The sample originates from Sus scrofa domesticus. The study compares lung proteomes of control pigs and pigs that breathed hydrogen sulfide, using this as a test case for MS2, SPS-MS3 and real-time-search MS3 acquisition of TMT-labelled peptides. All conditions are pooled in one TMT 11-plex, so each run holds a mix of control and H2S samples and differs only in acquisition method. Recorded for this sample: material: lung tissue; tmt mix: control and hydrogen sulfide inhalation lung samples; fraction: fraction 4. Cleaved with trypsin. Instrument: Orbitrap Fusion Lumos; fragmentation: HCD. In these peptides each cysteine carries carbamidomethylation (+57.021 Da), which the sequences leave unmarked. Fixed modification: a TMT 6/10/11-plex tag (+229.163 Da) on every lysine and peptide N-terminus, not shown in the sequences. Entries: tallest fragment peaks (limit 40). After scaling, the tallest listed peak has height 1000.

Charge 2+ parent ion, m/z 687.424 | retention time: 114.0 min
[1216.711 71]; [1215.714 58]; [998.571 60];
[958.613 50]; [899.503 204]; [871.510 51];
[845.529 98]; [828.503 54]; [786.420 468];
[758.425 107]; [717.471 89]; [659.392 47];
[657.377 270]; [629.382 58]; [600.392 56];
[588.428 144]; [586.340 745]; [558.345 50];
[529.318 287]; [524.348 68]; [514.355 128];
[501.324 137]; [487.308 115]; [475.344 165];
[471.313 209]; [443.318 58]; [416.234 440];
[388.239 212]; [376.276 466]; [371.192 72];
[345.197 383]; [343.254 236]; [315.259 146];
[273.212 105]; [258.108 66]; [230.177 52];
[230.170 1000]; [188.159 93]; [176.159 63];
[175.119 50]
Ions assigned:
376.28  y1 +K
475.34  y2 +V
588.43  y3 +L
717.47  y4 +E
845.53  y5 +Q
958.61  y6 +I
345.20  b1 +D
416.23  b2 +A
529.32  b3 +I
657.38  b4 +Q
786.42  b5 +E
899.50  b6 +L
998.57  b7 +V
828.50  y5-17
388.24  a2
501.32  a3
629.38  a4
758.43  a5
871.51  a6
258.11  int(QE)
371.19  int(IQE)
230.17  tag ion
Ranked matches:
  DAIQELVK, 0.99
Modifications: only the fixed ones; Formula: C56[13C]8H110N12[15N]2O18; Matched intensity: 68%; Cleavages seen: 7 of 7; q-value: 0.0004; Order not fixed by the main ion series: none